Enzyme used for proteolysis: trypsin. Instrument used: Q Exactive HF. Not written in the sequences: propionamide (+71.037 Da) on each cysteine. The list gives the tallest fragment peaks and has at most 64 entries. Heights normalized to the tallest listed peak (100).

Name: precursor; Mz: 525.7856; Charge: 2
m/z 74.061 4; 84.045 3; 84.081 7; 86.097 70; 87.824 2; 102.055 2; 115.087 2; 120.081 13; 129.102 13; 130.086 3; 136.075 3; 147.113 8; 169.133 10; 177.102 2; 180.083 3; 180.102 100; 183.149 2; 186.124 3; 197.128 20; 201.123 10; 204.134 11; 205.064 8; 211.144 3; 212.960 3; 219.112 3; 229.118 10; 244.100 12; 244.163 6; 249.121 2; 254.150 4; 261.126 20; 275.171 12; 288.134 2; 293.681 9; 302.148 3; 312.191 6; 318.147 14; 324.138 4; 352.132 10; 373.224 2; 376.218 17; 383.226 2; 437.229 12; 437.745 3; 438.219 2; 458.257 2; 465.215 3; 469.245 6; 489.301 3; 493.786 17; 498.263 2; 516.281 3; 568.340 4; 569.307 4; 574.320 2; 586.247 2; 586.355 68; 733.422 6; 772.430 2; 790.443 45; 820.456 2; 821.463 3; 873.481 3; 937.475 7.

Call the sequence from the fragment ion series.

Since the precursor at m/z 525.7856 has charge 2+, its neutral mass is 1049.557 Da.

y ions: C-terminus first, starting mass water plus a proton (19.018):
y1 147.113: +128.095 = K
y2 204.134: +57.021 = G
y3 275.171: +71.037 = A
y4 376.218: +101.047 = T
y5 489.301: +113.083 = L/I
y6 586.355: +97.054 = P
y7 733.422: +147.067 = F
y8 790.443: +57.021 = G
y9 937.475: +147.032 = M(+15.99)
Gap from the last y ion to MH+: 113.09 = L/I

The b ladder begins at 1.007 (a proton) and is read from the N-terminus:
b2 261.126: +260.119 = a gap that could be L/I + M(+15.99), or P + Y
b3 318.147: +57.021 = G
b4 465.215: +147.068 = F

The matching sequence is LM[Oxidation]GFPLTAGK, which has a calculated mass of 1049.558 Da. Telling L from I takes more than these masses.

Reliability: 0.99
Fragment matches: 86.097: immonium L/I | 586.355: y6 | 790.443: y8 | 261.126: b2 | 197.128: b2-CH4SO | 376.218: y4 | 493.786: p-CH4SO^2+ | 318.147: b3 | 120.081: immonium F | 129.102: y1-H2O | 275.171: y3 | 204.134: y2 | 352.132: int. M[Oxidation]GF | 293.681: y6^2+ | 147.113: y1 | 205.064: int. M[Oxidation]G | 937.475: y9 | 84.081: immonium K-NH3 | 733.422: y7 | 469.245: y9^2+ | 312.191: int. PLT | 254.150: b3-CH4SO | 568.340: y6-H2O | 74.061: immonium T | 873.481: y9-CH4SO | 130.086: y1-NH3 | 489.301: y5 | 465.215: b4 | 302.148: int. GFP | 186.124: y2-H2O | 211.144: int. PL | 383.226: int. PLTA | 183.149: int. PL-CO | 772.430: y8-H2O